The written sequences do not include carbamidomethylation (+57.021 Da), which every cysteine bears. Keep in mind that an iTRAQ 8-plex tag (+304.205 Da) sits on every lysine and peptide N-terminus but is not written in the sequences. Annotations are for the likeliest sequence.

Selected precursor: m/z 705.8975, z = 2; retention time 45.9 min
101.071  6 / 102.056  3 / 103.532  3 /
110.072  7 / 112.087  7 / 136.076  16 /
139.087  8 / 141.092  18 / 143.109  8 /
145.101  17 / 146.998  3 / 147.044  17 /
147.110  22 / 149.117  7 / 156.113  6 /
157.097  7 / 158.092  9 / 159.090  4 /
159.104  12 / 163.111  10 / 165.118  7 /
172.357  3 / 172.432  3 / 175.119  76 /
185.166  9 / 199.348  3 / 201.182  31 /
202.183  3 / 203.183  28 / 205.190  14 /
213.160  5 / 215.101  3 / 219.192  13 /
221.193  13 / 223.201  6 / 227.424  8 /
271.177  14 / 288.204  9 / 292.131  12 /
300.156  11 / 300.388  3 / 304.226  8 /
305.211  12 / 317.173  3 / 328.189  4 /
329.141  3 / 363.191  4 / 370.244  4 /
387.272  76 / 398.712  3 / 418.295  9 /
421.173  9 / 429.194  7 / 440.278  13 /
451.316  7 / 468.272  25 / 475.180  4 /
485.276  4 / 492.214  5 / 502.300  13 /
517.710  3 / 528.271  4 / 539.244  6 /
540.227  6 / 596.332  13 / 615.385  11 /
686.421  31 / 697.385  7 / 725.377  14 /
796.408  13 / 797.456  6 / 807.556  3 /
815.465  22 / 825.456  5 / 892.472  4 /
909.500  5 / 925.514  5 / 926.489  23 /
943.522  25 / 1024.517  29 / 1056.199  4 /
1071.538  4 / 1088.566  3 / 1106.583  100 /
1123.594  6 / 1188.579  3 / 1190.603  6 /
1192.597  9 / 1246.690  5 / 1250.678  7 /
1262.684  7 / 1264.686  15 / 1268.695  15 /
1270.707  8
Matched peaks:
m/z 175.119: y1
m/z 288.204: y2
m/z 387.272: y3
m/z 502.300: y4
m/z 615.385: y5
m/z 686.421: y6
m/z 815.465: y7
m/z 943.522: y8
m/z 468.272: b1
m/z 596.332: b2
m/z 725.377: b3
m/z 796.408: b4
m/z 909.500: b5
m/z 1024.517: b6
m/z 1123.594: b7
m/z 158.092: y1-NH3
m/z 271.177: y2-NH3
m/z 370.244: y3-NH3
m/z 485.276: y4-NH3
m/z 797.456: y7-H2O
m/z 925.514: y8-H2O
m/z 926.489: y8-NH3
m/z 892.472: b5-NH3
m/z 440.278: a1
m/z 697.385: prec-NH3++
m/z 185.166: int(VI-CO)
m/z 213.160: int(VI)
m/z 215.101: int(DV)
m/z 300.156: int(ALD)
m/z 328.189: int(LDV)
m/z 101.071: Imm-Q
m/z 102.056: Imm-E
m/z 112.087: Imm-R-NH3
m/z 136.076: Imm-Y
m/z 305.211: intact tag
Proposed peptide: YQEALDVIR
Confidence: 99%
Close rivals: none in contention
Formula: C56[13C]7H103N16[15N]O19
Theoretical neutral mass: 1409.7821 Da
Precursor neutral mass: 1409.780 Da
Residues the ladder does not order: none

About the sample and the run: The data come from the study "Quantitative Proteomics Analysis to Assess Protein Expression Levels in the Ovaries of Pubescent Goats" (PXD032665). This one is from Capra hircus. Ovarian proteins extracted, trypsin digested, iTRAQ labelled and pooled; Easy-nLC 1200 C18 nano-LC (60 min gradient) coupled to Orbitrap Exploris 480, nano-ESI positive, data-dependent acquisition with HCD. Recorded for this sample: strain: Anhui white goat; material: ovary; itraq mix: prepubertal and pubertal ovaries. The peptides result from digestion with trypsin.